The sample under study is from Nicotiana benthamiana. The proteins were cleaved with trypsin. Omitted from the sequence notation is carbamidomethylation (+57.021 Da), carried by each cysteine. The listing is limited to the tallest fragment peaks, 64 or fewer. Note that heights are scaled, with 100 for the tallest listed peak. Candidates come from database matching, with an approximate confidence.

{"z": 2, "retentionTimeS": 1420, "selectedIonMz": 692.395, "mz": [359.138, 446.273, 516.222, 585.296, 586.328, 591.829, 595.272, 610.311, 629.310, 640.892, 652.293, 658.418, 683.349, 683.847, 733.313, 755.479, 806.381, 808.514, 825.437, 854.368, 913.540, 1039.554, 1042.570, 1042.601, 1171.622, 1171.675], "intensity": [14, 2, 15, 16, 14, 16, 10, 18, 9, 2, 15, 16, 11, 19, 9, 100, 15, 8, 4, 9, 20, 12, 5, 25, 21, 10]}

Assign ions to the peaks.
y4 446.273
y6 658.418
y7 755.479
y9 913.540
y10 1042.601
y11 1171.622
y11^2 586.328
b6 629.310
b8 825.437
y8-H2O 808.514

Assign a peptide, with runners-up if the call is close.
VIEESAPVLVTAR, 99%

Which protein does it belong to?
FAS-associated factor 2-like (LOC104236184, A0A1U7XFD5, Nicotiana sylvestris), residues 275 to 287; the same sequence is also encoded elsewhere (other genes: 1).